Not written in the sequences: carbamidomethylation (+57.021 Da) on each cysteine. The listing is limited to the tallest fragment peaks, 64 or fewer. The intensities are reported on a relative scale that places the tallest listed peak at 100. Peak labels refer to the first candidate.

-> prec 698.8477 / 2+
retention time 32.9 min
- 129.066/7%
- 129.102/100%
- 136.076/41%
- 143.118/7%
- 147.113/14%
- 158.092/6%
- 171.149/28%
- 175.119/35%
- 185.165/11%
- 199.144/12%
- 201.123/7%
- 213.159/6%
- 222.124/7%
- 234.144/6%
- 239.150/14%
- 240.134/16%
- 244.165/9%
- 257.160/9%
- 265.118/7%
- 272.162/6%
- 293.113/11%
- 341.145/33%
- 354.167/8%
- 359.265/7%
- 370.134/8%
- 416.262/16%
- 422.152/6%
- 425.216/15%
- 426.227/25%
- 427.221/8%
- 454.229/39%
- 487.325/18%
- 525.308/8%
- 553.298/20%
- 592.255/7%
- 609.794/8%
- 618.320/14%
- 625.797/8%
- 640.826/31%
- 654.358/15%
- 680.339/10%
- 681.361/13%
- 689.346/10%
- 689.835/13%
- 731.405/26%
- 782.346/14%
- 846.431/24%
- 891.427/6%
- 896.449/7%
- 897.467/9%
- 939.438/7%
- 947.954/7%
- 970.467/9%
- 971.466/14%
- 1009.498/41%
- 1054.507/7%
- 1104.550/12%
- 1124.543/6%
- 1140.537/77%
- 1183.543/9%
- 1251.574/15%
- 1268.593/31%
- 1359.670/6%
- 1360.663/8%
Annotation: 175.119 y(1) +R, 416.262 y(3) +QI, 618.320 y(5) +SD, 731.405 y(6) +L, 846.431 y(7) +D, 1009.498 y(8) +Y, 1140.537 y(9) +M, 1268.593 y(10) +Q, 257.160 b(2) +KQ, 158.092 y(1)-NH3, 1251.574 y(10)-NH3, 625.797 y(10)-H2O 2+, 239.150 b(2)-H2O, 240.134 b(2)-NH3, 136.076 Imm-Y
Candidate: KQMYDLSDQIR - 0.99
Mass error: -0.6 ppm | Explained intensity: 36% | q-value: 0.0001

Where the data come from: Recorded for this sample: organism: Metallosphaera javensis; material: whole cells; treatment: none (host monoculture). Proteins were subjected to digestion with trypsin. Fragmentation: HCD; instrument: Orbitrap Exploris 480.